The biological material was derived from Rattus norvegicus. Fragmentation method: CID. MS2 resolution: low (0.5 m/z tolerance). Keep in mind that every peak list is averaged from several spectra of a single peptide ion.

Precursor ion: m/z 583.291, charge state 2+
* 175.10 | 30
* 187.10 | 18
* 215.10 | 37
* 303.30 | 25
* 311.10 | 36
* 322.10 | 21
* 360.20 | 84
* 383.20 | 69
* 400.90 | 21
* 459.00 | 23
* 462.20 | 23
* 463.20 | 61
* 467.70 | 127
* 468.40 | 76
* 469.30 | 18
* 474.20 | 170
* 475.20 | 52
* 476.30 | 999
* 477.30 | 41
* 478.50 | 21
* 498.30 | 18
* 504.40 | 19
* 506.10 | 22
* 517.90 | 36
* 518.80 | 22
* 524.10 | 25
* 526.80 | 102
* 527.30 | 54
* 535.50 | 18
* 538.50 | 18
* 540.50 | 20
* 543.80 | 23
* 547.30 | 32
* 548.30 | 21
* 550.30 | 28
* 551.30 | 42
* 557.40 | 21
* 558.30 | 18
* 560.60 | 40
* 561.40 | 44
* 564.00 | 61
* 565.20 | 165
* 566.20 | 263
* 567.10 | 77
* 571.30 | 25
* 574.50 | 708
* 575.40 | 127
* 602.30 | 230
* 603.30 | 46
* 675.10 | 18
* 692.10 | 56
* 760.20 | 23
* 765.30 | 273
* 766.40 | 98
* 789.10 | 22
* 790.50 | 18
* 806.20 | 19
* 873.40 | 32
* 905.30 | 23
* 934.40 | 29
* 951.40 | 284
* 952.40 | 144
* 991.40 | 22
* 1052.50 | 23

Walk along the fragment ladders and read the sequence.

The precursor m/z of 583.291 at charge 2+ translates to a neutral mass of 1164.567 Da.

Here is the y series, read from the C-terminus and starting from water plus a proton (19.018):
y1 175.10: +156.08 = R
y3 360.20: +185.10 = a mass that would fit A + N, or G + K/Q
y4 474.20: +114.00 = N
y5 602.30: +128.10 = K/Q
y6 765.30: +163.00 = Y
y7 951.40: +186.10 = W
y8 1052.50: +101.10 = T
What remains between the final y ion and the whole peptide (MH+)? 113.07 = L/I

b series, read from the N-terminus, starting from a proton (1.007):
b2 215.10: +214.09 = a mass that would fit D + V, or L/I + T
b 991.40: +776.30 = residues not identified by this step
Step from the last b ion to MH+ less water: 156.16 = R

Combined: LTWY(K/Q)N[185.10]R. These steps give only the mass of each gap. Leu and Ile weigh the same, so both are written L.

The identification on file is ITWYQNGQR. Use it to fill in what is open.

Gap 185.10 -> GQ (185.080)
Calculated mass 1164.568 Da; observed 1164.567 Da.

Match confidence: high, 99%
Ion assignments: 175.10: y1, 187.10: a2, 215.10: b2, 360.20: y3, 383.20: b3-H2O, 474.20: y4, 475.20: y4 M+1, 476.30: y7²⁺, 526.80: y8²⁺, 574.50: parent-H2O²⁺, 602.30: y5, 603.30: y5 M+1, 765.30: y6, 766.40: y6 M+1, 934.40: y7-NH3, 951.40: y7, 952.40: y7 M+1, 991.40: b8, 1052.50: y8